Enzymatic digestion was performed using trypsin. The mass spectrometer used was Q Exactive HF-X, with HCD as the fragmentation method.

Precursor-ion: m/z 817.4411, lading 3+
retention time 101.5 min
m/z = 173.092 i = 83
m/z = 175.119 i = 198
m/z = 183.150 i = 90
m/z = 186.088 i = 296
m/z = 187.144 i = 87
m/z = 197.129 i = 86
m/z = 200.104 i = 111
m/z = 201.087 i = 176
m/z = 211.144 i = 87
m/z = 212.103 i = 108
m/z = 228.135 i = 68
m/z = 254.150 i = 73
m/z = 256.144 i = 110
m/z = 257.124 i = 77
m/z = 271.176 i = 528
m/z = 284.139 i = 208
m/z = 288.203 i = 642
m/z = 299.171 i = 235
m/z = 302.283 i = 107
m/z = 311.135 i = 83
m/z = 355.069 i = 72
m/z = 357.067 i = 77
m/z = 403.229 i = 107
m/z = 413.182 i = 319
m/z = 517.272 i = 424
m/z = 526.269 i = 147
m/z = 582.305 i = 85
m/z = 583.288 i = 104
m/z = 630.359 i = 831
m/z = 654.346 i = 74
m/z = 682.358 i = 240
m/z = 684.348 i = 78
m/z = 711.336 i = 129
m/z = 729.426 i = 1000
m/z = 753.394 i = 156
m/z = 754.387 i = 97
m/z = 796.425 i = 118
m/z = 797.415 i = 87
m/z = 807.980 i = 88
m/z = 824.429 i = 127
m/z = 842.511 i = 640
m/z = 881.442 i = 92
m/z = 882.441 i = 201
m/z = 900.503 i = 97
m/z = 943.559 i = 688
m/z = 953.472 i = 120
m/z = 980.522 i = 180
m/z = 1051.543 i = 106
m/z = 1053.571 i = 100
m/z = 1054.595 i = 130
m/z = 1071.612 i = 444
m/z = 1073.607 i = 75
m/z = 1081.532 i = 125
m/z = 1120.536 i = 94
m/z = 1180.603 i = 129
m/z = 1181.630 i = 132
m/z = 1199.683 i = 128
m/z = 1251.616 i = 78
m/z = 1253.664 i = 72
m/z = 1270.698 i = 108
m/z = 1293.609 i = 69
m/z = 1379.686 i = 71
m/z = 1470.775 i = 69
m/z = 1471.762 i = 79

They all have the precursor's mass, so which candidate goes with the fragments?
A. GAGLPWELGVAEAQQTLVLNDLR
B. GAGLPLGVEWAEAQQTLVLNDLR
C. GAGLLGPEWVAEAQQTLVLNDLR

GAGLPWELGVAEAQQTLVLNDLR, candidate A. Ion types: b and y; matched: 23 for A, 19 for B and 20 for C.

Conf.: very high, 99%
Peak annotations: 173.092 = internal-AE-CO; 175.119 = y1; 183.150 = internal-LP-CO; 186.088 = b3; 200.104 = internal-AQ; 201.087 = internal-AE; 211.144 = internal-LP; 228.135 = internal-LN; 256.144 = internal-PW-CO; 257.124 = internal-QQ; 271.176 = y2-NH3; 284.139 = internal-PW; 288.203 = y2; 299.171 = b4; 403.229 = y3; 413.182 = internal-PWE; 517.272 = y4; 526.269 = internal-LPWE; 582.305 = b6; 583.288 = internal-PWELG; 630.359 = y5; 682.358 = internal-PWELGV; 711.336 = b7; 729.426 = y6; 824.429 = b8; 842.511 = y7; 881.442 = b9; 943.559 = y8; 980.522 = b10; 1051.543 = b11; 1054.595 = y9-NH3; 1071.612 = y9; 1180.603 = b12; 1199.683 = y10; 1251.616 = b13; 1253.664 = y11-NH3; 1270.698 = y11; 1379.686 = b14; 1470.775 = y13